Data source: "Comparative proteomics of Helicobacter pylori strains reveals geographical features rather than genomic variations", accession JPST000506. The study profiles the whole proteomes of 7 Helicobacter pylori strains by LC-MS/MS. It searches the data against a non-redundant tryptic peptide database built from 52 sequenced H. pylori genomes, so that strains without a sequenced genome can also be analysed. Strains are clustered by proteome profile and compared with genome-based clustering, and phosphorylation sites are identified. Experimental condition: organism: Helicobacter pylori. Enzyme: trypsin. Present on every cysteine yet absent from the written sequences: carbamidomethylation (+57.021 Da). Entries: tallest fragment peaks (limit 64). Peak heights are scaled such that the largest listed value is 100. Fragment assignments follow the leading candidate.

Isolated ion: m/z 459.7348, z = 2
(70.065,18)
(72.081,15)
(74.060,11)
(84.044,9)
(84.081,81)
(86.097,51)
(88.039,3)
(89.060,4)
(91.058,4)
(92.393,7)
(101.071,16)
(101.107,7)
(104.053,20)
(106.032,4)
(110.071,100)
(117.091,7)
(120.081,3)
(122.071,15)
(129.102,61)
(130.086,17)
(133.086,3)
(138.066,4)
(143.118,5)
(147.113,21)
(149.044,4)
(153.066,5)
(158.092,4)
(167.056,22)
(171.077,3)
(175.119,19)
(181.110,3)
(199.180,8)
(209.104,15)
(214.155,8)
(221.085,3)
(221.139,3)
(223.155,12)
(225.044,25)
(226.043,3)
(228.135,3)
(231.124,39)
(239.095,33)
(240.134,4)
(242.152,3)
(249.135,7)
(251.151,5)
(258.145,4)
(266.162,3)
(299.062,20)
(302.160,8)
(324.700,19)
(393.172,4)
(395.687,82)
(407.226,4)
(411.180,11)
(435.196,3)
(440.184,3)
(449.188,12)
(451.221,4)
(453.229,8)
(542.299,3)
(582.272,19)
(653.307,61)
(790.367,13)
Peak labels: {"175.12": "y1 +R", "453.23": "y3 +FM", "582.27": "y4 +E", "653.31": "y5 +A", "790.37": "y6 +H", "395.69": "y6 2+", "266.16": "b2 +KH", "158.09": "y1-NH3", "249.14": "b2-NH3", "101.11": "a1", "451.22": "p-NH3 2+", "84.04": "imm. E-H2O", "84.08": "imm. K-NH3", "104.05": "imm. M", "110.07": "imm. H", "120.08": "imm. F"}
ID: KHAEFMR
Certainty: firm, 98%
Modified residues: none
Protein's organism: Helicobacter pylori
Order not fixed by the main ion series: F5-M6